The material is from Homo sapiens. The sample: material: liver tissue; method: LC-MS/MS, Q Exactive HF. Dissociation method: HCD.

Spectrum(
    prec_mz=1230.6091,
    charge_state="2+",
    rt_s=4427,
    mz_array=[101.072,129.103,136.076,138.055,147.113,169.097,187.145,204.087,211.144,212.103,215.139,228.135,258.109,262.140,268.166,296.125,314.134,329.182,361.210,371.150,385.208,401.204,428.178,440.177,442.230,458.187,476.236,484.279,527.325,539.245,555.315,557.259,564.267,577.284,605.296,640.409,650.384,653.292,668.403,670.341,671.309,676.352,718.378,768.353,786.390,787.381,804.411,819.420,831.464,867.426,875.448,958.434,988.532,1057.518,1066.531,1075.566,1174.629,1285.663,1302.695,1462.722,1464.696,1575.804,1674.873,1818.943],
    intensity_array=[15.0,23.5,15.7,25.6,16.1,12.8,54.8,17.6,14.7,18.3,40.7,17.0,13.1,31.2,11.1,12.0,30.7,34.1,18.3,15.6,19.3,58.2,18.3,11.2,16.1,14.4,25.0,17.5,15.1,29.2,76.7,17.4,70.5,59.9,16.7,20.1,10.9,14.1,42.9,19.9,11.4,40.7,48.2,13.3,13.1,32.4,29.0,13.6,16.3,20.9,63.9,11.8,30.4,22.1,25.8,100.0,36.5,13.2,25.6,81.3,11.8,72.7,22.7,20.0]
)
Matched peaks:
mz,ion
101.072,immonium Q
129.103,y1-H2O
147.113,y1
187.145,a2
212.103,int(NP)
215.139,b2
228.135,int(IN)
262.140,y2
296.125,int(PTD-H2O)
314.134,int(PTD)
329.182,b3
361.210,y3
428.178,int(NPTD)
458.187,int(PTDGS)
476.236,y4
557.259,int(PTDGSV)
577.284,y5
676.352,y6
768.353,b8-H2O
787.381,y7-NH3
804.411,y7
867.426,b9-H2O
875.448,y8
988.532,y9
1057.518,y20-H2O^2+
1066.531,y20^2+
1075.566,y10
1174.629,y11
1285.663,y12-NH3
1302.695,y12
1462.722,y13
1575.804,y14
1674.873,y15
1818.943,y17
Likeliest peptide: TINPTDGSVIC(cam)QVSLAQVTDVDK - highly likely
Modifications: carbamidomethylation on C11 | Chemical formula: C103H174N28O39S | Precursor error: -7.2 ppm | Explained intensity: 61% | Bonds covered: 18 of 22 | Source protein: Cytosolic 10-formyltetrahydrofolate dehydrogenase (ALDH1L1, O75891) | Residues: 441-463 | Species: Homo sapiens | Residues the ladder does not order: T1-I2, P4-D6, G7-S8